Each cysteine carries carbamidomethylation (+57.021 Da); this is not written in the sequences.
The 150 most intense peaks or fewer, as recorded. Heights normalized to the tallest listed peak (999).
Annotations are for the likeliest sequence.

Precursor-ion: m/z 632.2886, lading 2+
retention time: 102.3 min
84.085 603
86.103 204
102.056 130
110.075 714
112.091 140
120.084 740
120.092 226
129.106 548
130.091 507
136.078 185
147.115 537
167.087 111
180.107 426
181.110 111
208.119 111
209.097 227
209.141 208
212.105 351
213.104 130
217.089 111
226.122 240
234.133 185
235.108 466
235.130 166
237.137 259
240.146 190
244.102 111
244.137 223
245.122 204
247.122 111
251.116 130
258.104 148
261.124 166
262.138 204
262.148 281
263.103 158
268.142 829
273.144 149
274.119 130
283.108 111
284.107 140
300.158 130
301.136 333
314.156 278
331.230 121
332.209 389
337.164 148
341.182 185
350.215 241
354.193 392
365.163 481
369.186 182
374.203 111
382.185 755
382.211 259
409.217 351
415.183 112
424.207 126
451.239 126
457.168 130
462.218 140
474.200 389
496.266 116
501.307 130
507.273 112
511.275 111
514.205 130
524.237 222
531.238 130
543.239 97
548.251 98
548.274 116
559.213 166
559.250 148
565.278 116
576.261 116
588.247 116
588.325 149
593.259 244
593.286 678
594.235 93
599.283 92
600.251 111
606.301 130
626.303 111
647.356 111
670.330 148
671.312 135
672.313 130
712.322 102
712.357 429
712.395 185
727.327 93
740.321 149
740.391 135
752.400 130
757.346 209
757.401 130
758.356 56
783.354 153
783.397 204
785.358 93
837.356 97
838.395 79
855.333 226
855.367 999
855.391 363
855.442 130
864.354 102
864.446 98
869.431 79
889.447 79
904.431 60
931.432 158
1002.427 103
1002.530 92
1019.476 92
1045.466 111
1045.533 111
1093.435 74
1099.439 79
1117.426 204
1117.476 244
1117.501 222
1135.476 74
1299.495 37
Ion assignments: 147.115 = y1, 262.138 = y2, 409.217 = y3, 524.237 = y4, 671.312 = y5, 785.358 = y6, 268.142 = b2, 382.185 = b3, 593.286 = b5, 855.367 = b7, 1117.476 = b9, 559.250 = b9²⁺, 251.116 = b2-NH3, 365.163 = b3-NH3, 462.218 = b4-NH3, 576.261 = b5-NH3, 837.356 = b7-H2O, 240.146 = a2, 354.193 = a3, 474.200 = internal PNFD, 120.084 = imm F
Top candidate: (pyro)-QRNPNFDFDK
Confidence: 0.99
Modified residues: cyclisation to pyroglutamate on the N-terminus
Elemental formula: C56H78N16O18
Calculated monoisotopic mass: 1262.5680 Da
Precursor mass error: -4.2 ppm
Intensity explained: 30%
Bonds covered: 8 of 9
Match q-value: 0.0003
Precursor neutral mass: 1262.563 Da

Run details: The sample: organism: Helicobacter pylori. Cleavage enzyme: trypsin.